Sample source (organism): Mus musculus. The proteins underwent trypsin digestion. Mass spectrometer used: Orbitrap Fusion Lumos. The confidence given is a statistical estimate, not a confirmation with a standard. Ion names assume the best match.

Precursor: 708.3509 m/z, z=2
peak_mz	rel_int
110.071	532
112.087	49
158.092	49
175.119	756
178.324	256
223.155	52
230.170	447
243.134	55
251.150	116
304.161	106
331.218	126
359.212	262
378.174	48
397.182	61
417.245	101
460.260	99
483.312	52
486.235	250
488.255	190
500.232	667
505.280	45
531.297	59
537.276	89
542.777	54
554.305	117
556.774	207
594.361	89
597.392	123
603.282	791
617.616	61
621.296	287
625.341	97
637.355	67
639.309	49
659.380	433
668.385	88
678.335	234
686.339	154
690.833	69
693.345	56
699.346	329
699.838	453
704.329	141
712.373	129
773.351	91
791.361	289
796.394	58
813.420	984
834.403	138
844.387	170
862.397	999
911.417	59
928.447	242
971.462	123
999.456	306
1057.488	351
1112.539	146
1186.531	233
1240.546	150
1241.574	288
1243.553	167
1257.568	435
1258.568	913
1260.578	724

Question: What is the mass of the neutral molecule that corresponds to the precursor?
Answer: Taking the proton mass 1.00728 off the m/z and then multiplying by 2 gives 1414.687 Da.

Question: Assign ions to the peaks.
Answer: 110.071 is H immonium, 112.087 is R-NH3 immonium, 158.092 is y1-NH3, 175.119 is y1, 223.155 is internal HL-CO, 230.170 is cleaved tag, 243.134 is internal LE, 251.150 is internal HL, 304.161 is y2, 331.218 is a1, 359.212 is b1, 397.182 is internal TSAH, 417.245 is y3, 460.260 is a2, 488.255 is b2, 500.232 is b7++, 537.276 is y4-NH3, 554.305 is y4, 556.774 is b8++, 603.282 is b3, 621.296 is b9++, 625.341 is y5, 699.346 is precursor-H2O++, 699.838 is precursor-NH3++, 704.329 is b4, 712.373 is y6, 773.351 is b5-H2O, 791.361 is b5, 796.394 is y7-NH3, 813.420 is y7, 834.403 is a6, 844.387 is b6-H2O, 862.397 is b6, 911.417 is y8-NH3, 928.447 is y8, 971.462 is a7, 999.456 is b7, 1057.488 is y9, 1112.539 is b8, 1241.574 is b9

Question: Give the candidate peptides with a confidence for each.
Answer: (+229.16)-EQ(+0.98)DTSAHLER [high]